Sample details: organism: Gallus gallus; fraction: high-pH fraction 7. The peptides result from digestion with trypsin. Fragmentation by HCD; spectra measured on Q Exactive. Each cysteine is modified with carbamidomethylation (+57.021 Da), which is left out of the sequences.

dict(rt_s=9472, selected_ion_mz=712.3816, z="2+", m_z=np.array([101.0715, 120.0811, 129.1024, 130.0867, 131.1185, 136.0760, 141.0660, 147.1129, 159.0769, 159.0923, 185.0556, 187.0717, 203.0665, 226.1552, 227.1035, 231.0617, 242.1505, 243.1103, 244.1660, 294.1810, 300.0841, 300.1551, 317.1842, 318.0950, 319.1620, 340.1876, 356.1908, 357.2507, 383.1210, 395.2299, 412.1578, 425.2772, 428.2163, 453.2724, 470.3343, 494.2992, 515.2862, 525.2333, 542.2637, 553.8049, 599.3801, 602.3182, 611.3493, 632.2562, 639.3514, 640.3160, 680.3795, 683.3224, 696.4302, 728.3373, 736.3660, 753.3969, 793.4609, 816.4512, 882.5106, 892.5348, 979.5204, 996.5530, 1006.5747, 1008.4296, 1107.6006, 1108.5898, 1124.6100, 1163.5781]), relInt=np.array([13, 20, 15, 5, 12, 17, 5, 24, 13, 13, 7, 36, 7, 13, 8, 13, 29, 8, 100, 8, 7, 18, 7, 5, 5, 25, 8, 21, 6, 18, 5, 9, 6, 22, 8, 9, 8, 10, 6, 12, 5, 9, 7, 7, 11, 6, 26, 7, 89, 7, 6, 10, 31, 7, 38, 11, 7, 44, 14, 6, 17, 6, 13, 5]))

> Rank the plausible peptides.
GELQNWPELLPK (near certain, 99%)

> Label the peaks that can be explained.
{"101.07": "imm(Q)", "129.10": "y_1-H2O", "130.09": "y_1-NH3", "147.11": "y_1", "159.08": "a_2", "159.09": "imm(W)", "187.07": "b_2", "226.16": "y_2-H2O", "227.10": "internal PE", "242.15": "internal LQ", "243.11": "internal QN", "244.17": "y_2", "300.16": "b_3", "340.19": "internal PEL", "356.19": "internal LQN", "357.25": "y_3", "428.22": "b_4", "453.27": "internal PELL", "470.33": "y_4", "525.23": "b_5-NH3", "553.80": "y_9-H2O++", "599.38": "y_5", "696.43": "y_6", "728.34": "b_6", "882.51": "y_7", "979.52": "y_8-NH3", "996.55": "y_8", "1124.61": "y_9", "1163.58": "b_10-NH3"}

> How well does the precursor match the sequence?
m/z calculated: 712.3826. Resulting error: -1.5 ppm.

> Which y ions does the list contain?
y1, y2, y3, y4, y5, y6, y7, y8 and y9.

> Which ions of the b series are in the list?
b2, b3, b4 and b6.